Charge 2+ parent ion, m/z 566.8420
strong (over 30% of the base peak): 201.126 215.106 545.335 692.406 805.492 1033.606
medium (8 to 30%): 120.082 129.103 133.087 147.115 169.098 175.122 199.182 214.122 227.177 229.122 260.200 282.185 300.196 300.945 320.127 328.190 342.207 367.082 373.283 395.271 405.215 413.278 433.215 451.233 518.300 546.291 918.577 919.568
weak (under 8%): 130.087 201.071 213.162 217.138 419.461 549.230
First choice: VN(deam)LLFGDIIK, probability 99%
Mass error: +13.7 ppm
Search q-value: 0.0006
Measured neutral mass: 1131.669 Da
Residues whose order the peaks leave open: G6-D7
Matched peaks:
- 120.082: imm(F)
- 129.103: y1-H2O
- 130.087: y1-NH3
- 147.115: y1
- 199.182: int LL-CO
- 201.126: int N(deam)L-CO
- 215.106: b2
- 227.177: int LL
- 229.122: int N(deam)L
- 260.200: y2
- 300.196: a3
- 320.127: int FGD
- 328.190: b3
- 342.207: int N(deam)LL
- 373.283: y3
- 433.215: int LFGD
- 545.335: y5
- 692.406: y6
- 805.492: y7
- 918.577: y8
- 1033.606: y9

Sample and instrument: Recorded for this sample: material: bacterial cells; medium: meat simulation medium; time: exponential growth phase. Cleavage enzyme: trypsin. Instrument: Q Exactive HF-X, HCD.